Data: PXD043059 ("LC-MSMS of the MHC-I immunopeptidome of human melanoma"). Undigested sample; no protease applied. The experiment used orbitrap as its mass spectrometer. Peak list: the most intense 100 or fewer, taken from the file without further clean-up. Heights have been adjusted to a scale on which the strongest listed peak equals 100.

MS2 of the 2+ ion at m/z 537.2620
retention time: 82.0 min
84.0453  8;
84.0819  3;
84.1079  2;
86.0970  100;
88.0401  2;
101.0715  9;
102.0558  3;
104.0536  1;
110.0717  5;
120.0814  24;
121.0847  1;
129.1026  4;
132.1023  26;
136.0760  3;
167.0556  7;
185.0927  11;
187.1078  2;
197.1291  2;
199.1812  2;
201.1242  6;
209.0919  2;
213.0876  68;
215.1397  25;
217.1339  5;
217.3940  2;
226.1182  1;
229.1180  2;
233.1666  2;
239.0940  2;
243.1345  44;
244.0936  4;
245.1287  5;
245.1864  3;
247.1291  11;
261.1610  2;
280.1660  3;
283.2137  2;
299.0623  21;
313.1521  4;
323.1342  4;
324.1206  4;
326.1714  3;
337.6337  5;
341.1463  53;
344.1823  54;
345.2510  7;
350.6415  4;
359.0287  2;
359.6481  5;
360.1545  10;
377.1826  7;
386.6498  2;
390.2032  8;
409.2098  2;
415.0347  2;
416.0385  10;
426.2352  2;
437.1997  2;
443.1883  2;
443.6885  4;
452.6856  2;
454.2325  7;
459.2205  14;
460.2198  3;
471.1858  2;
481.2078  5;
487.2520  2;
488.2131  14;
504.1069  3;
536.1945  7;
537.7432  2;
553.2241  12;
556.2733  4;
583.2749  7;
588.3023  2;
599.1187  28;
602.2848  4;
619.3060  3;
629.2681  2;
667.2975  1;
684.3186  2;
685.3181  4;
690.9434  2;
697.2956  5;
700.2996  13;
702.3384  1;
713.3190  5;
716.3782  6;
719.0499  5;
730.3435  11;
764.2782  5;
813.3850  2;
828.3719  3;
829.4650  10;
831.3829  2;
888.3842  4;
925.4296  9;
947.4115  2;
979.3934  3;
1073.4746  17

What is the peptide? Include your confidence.
LEFPDQPDI
Posterior probability: 99%

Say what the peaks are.
immonium E-H2O at 84.0453; immonium L/I at 86.0970; immonium D at 88.0401; immonium Q at 101.0715; immonium E at 102.0558; immonium F at 120.0814; immonium F iso1 at 121.0847; y1 at 132.1023; a2 at 215.1397; y2-H2O at 229.1180; b2 at 243.1345; y2 at 247.1291; y3-H2O at 326.1714; PDQ internal at 341.1463; y3 at 344.1823; FPD internal at 360.1545; b3 at 390.2032; y4-H2O at 454.2325; b4 at 487.2520; FPDQ internal at 488.2131; PDQPD internal at 553.2241; b5 at 602.2848; y6-NH3 at 667.2975; y6 at 684.3186; b6-NH3 at 713.3190; b6 at 730.3435; y7-H2O at 813.3850; y7 at 831.3829

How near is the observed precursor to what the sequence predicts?
Computed m/z 537.2611, giving +1.6 ppm error.

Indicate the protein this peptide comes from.
Calcium/calmodulin-dependent protein kinase kinase 2 (CAMKK2, Q96RR4), residues 407 to 415.

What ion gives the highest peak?
The ion immonium L/I accounts for m/z 86.0970: the immonium ion of leucine or isoleucine.

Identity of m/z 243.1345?
m/z 243.1345, ion b2, the first 2 residues (LE), charge 1+.